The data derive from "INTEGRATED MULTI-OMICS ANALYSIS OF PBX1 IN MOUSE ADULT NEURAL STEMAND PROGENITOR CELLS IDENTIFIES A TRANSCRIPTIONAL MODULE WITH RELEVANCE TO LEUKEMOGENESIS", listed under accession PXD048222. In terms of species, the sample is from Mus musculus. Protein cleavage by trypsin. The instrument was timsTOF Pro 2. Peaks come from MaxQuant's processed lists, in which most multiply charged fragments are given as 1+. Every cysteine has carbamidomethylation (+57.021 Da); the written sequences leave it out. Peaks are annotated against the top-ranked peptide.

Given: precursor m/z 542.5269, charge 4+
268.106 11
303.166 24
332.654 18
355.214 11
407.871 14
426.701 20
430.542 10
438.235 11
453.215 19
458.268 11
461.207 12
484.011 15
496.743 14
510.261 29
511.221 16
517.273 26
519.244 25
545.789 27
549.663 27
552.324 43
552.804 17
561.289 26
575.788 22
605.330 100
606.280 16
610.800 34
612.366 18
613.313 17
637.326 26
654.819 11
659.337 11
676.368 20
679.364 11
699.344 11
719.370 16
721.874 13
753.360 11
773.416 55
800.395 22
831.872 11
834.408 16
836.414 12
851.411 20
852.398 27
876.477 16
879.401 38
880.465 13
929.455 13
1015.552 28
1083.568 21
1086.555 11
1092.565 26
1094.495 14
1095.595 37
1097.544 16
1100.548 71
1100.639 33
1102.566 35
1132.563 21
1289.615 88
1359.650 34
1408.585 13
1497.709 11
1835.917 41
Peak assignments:
605.33 y5
303.17 y5^2+
676.37 y6 +A
773.42 y7 +P
510.26 y20^4+
852.40 b8
426.70 b8^2+
610.80 b12^2+
612.37 y6-64
659.34 y6-17
1289.62 b13-18
Peptide call: ERGPSHSTPSLASSPAPTM[Oxidation]IK [highly likely, 90%]
PTMs: oxidation on M19; Precursor error: +2.1 ppm; Explained intensity: 28%; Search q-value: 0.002; Species: Mus musculus; Measured neutral mass: 2166.078 Da; Residues the ladder does not order: R2-T8, P9-A12, P17-K21